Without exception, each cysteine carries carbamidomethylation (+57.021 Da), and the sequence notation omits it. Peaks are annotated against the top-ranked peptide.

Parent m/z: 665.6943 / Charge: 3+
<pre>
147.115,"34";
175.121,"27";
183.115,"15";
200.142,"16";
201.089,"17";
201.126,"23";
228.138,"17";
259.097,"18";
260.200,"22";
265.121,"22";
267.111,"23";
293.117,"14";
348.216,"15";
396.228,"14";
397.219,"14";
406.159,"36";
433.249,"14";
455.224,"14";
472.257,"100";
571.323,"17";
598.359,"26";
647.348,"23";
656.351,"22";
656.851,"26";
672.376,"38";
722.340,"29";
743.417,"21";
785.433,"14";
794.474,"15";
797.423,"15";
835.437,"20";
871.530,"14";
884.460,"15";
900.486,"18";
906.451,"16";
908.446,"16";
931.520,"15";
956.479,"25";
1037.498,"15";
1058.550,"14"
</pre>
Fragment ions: 147.12 = y1 | 348.22 = b6(2+) | 396.23 = b3-H2O | 397.22 = b3-NH3 | 455.22 = y4-NH3 | 472.26 = y4 | 571.32 = y5 | 598.36 = b5 | 672.38 = y6 | 743.42 = y7 | 794.47 = b7
Leading candidate: EK(carb)LIAPVAEEEATVPNNK 0.35
Observed mass: 1994.061 Da

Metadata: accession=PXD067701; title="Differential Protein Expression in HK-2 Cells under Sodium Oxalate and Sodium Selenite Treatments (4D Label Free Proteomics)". Species: Homo sapiens. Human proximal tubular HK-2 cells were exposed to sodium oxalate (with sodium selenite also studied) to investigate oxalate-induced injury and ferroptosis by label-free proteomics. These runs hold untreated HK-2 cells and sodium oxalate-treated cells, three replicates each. Recorded for this sample: strain: HK-2; material: cells. The digestion used trypsin. MS instrument: Q Exactive | fragmentation: HCD.